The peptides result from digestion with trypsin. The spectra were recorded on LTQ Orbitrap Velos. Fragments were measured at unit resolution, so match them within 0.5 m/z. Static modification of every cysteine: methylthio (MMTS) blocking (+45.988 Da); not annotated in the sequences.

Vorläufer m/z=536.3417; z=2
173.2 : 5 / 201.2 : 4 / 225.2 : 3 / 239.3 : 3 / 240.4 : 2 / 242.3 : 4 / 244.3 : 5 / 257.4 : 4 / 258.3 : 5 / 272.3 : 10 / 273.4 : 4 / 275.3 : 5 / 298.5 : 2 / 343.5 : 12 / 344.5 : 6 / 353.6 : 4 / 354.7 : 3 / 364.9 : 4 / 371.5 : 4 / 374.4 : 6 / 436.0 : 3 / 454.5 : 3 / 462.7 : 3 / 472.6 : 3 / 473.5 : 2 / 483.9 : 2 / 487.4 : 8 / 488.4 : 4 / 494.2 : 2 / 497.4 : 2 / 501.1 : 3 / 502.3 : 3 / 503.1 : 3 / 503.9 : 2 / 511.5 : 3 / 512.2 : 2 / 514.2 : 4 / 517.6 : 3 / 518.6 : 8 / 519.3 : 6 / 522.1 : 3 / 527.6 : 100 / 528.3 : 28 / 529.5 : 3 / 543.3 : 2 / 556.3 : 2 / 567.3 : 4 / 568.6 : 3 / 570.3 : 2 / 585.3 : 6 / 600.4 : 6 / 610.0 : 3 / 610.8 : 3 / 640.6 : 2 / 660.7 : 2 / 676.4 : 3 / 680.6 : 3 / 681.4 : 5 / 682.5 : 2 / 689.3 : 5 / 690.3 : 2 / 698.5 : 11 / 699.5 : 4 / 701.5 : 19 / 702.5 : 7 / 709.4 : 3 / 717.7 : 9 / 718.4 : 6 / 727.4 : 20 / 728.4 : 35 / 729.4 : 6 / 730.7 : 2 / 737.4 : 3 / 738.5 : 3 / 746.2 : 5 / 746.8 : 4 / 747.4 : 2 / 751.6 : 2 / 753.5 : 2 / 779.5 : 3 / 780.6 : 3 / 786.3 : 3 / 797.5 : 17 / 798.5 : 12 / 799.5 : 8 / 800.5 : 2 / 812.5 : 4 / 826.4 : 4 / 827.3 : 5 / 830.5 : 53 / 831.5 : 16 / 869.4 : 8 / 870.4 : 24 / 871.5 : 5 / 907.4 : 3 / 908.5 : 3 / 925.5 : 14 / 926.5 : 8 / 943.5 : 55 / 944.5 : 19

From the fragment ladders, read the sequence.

The 2+ precursor ion, m/z 536.3417, has neutral mass 1070.669 Da.

y ladder, starting at 19.018 for water plus a proton, read from the C-terminus:
y(n) 487.4: +468.4 = a gap, not read here
y(n) 600.4: +113.0 = L/I
y(n) 701.5: +101.1 = T
y(n) 830.5: +129.0 = E
y(n) 943.5: +113.0 = L/I
Remaining mass between the last y ion and MH+: 128.2 = K/Q

b ladder, starting at 1.007 for a proton, read from the N-terminus:
b(n) 585.3: +584.3 = a gap, not read here
b(n) 698.5: +113.2 = L/I
b(n) 797.5: +99.0 = V
b(n) 925.5: +128.0 = K/Q
Beyond the last b ion, up to the whole peptide (MH+, less water): 128.2 = K/Q

The matched peptide is KLETLLVQK, calculated mass 1070.670 Da. Caveat: nothing in these steps tells L from I or K from Q.

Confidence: confident, 99%
Annotated peaks: 225.2 is b2-NH3, 487.4 is y4, 488.4 is y4 iso1, 527.6 is prec-H2O++, 528.3 is prec-NH3++, 567.3 is b5-H2O, 585.3 is b5, 600.4 is y5, 681.4 is b6-NH3, 682.5 is b6-NH3 iso1, 698.5 is b6, 699.5 is b6 iso1, 701.5 is y6, 702.5 is y6 iso1, 779.5 is b7-H2O, 797.5 is b7, 812.5 is y7-H2O, 830.5 is y7, 831.5 is y7 iso1, 908.5 is b8-NH3, 925.5 is b8, 943.5 is y8, 944.5 is y8 iso1